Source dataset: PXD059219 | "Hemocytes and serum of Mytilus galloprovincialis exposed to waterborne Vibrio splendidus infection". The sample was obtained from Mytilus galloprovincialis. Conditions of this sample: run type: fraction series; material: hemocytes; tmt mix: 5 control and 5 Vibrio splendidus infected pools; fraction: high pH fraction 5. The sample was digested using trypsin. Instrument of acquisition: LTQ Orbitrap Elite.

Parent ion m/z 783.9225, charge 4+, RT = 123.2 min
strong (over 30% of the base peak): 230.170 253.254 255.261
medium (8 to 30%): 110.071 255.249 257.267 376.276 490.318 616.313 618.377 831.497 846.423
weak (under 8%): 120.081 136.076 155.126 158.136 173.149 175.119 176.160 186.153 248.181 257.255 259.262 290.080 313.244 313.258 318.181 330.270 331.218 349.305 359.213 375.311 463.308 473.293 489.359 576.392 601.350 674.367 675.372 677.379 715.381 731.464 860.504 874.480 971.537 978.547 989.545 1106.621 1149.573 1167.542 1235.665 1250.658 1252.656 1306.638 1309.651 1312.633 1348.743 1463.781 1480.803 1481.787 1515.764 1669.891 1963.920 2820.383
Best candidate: (tmt)-EK(tmt)DFQELDK(tmt)YC(cam)EEIQNK(tmt) [near certain, 99%]
Modifications: a TMT 6/10/11-plex tag on the N-terminus, a TMT 6/10/11-plex tag on K2, a TMT 6/10/11-plex tag on K9, carbamidomethylation on C11 and a TMT 6/10/11-plex tag on K17
Elemental formula: C127[13C]16H226N28[15N]4O43S
Monoisotopic mass: 3131.6620 Da
Cleavages seen: 14 of 16
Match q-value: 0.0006
Source protein: Uncharacterized protein (MGAL_10B015146, A0A8B6CXK0)
Position in protein: 82-98
Precursor neutral mass: 3131.661 Da
Peak annotations:
whole tag	230.170
y_1	376.276
y_3	618.377
b_3	831.497
y_2	490.318
b_11^3	715.381
b_8	1463.781
y_6-H2O	971.537
y_4	731.464
y_7	1149.573
imm. Y	136.076
b_1	359.213
y_3-NH3	601.350
b_5	1106.621
y_8	1312.633
y_2-NH3	473.293
b_6	1235.665
b_7	1348.743
y_5	860.504
y_6	989.545
a_1	331.218
imm. F	120.081
y_9	1669.891
Further peaks fit a co-eluting peptide: (tmt)-EAADVMHIGSQC(cam)ELSLK(tmt) [z=3] - y_2 489.359, y_3 576.392, b_4 616.313, b_6 846.423, y_6 978.547, y_9 1250.658